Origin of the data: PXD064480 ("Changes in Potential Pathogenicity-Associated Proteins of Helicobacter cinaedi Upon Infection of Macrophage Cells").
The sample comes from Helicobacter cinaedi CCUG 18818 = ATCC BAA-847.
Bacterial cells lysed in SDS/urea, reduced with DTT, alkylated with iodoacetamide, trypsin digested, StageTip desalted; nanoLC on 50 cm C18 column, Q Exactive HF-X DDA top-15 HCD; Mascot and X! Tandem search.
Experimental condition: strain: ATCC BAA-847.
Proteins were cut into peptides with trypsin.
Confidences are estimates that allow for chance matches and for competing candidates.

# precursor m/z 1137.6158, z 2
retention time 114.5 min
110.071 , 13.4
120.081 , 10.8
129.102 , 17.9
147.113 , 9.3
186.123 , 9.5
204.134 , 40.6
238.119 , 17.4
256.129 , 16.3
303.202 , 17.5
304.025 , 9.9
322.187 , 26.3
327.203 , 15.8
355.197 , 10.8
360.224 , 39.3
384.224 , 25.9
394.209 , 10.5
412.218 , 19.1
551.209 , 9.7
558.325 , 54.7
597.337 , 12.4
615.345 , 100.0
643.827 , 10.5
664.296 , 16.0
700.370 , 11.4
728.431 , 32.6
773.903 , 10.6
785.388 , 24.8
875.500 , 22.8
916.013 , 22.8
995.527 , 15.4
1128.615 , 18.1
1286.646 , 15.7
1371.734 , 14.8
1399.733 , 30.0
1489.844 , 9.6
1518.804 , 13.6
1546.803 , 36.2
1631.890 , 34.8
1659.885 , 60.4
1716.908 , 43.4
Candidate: AGLSDANRPIGSFLFLGPTGVGK
Probability correct: 0.99
Mods: none
Formula: C103H164N28O30
Share of listed intensity explained: 86%
Bond coverage: 12 of 22
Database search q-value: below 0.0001
Protein match: Chaperone protein ClpB (clpA, A0AAI8MLV8)
Protein positions: 591-613
Observed mass: 2273.217 Da
Order not fixed by the main ion series: A1-D5, A6-R8, P9-I10, G11-F13, P18-T19
Peak assignments:
120.08	imm(F)
129.10	y1-18
147.11	y1
186.12	y2-18
204.13	y2
238.12	internal GPT-18
256.13	internal GPT
303.20	y3
355.20	internal PIGS
360.22	y4
412.22	internal PTGVG
558.33	y6
597.34	y7-18
615.35	y7
643.83	b13^2
700.37	b14^2
728.43	y8
773.90	b15^2
785.39	b8
875.50	y9
916.01	y18^2
995.53	b10
1128.62	parent-18^2
1286.65	b13
1371.73	a14
1399.73	b14
1489.84	y15
1518.80	a15
1546.80	b15
1631.89	a16
1659.89	b16
1716.91	b17